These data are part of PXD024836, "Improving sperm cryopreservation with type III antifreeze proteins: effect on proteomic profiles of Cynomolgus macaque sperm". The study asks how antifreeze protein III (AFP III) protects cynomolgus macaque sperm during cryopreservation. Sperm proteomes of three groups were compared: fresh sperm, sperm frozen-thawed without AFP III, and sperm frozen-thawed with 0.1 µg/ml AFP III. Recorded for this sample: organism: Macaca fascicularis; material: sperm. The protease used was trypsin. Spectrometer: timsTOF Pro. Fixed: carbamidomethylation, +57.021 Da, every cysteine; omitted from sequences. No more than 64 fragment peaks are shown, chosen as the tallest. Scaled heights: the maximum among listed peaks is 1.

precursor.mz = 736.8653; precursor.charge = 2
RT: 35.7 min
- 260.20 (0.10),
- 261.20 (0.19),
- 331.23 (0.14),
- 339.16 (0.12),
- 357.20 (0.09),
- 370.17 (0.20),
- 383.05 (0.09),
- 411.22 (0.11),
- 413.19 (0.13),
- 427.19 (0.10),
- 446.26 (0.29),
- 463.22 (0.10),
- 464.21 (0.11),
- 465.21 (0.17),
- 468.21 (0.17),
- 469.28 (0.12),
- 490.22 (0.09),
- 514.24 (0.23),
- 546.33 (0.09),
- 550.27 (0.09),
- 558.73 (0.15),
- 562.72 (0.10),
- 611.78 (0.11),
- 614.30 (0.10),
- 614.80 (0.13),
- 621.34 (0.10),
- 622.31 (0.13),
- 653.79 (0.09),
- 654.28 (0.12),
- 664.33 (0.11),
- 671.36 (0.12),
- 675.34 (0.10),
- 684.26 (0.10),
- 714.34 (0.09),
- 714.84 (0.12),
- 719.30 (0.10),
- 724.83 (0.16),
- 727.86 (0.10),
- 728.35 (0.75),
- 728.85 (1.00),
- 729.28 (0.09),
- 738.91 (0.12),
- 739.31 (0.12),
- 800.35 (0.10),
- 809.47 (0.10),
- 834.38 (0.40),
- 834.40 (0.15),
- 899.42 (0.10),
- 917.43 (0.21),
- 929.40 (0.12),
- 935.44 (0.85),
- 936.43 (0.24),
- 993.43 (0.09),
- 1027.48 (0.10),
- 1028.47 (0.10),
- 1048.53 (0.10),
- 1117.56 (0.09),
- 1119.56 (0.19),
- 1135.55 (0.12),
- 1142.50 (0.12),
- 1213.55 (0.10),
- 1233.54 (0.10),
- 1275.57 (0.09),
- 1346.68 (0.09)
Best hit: QVQS[-18.0106]LTCEVDALK, moderate
Identified fragments: 728.85: precursor-NH3^2+ 13C, 935.44: y8, 728.35: precursor-NH3^2+, 446.26: y4, 917.43: y8-H2O, 834.40: y7, 331.23: y3, 614.80: y11-NH3^2+, 622.31: b6-NH3, 1142.50: b10, 664.33: y12-NH3^2+, 260.20: y2, 1213.55: b11, 727.86: precursor-H2O^2+, 614.30: y11-H2O^2+, 621.34: b6-H2O, 1027.48: b9, 1048.53: y9, 1117.56: y10, 550.27: y10-H2O^2+